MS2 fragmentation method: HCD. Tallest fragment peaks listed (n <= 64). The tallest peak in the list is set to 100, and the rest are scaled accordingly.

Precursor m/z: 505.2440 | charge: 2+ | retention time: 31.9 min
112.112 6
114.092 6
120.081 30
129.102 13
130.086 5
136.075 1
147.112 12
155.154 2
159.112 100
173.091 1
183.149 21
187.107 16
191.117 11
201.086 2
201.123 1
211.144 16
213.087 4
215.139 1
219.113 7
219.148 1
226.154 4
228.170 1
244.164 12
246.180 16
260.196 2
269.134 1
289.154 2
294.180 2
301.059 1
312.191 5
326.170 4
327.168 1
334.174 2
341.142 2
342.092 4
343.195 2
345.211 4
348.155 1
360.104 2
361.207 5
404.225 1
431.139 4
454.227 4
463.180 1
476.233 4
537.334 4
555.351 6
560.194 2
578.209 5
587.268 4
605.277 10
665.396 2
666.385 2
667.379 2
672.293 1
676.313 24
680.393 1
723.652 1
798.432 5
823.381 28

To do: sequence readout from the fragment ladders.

Precursor m/z = 505.2440, charge = 2+, neutral mass = 1008.473 Da.

y series, read from the C-terminus, starting from water plus a proton (19.018):
y1 147.112: +128.094 = K
y2 246.180: +99.068 = V
y3 361.207: +115.027 = D
y4 476.233: +115.026 = D
y5 605.277: +129.044 = E
y6 676.313: +71.036 = A
y7 823.381: +147.068 = F
Subtracting the last y ion from MH+: 186.10 = a gap that fits S + V (order open)

The b ions, taken from the N-terminus, build up from a proton (1.007):
b2 187.107: +186.100 = a gap that fits S + V (order open)
b3 334.174: +147.067 = F

That gives {186.100}FAEDDVK; these steps do not settle the rest.

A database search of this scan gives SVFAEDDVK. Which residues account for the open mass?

SV accounts for the 186.100 gap (calc. 186.100).
Total: 1008.476 Da calculated, 1008.473 Da from the precursor.

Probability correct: 99%
Assigned peaks: 120.081 is imm. F, 129.102 is y1-18, 130.086 is y1-17, 147.112 is y1, 159.112 is a2, 173.091 is AE-28 internal, 187.107 is b2, 191.117 is FA-28 internal, 201.086 is AE internal, 219.113 is FA internal, 228.170 is y2-18, 246.180 is y2, 334.174 is b3, 342.092 is EDD-18 internal, 343.195 is y3-18, 348.155 is FAE internal, 360.104 is EDD internal, 361.207 is y3, 431.139 is AEDD internal, 463.180 is FAED internal, 476.233 is y4, 587.268 is y5-18, 605.277 is y5, 676.313 is y6, 823.381 is y7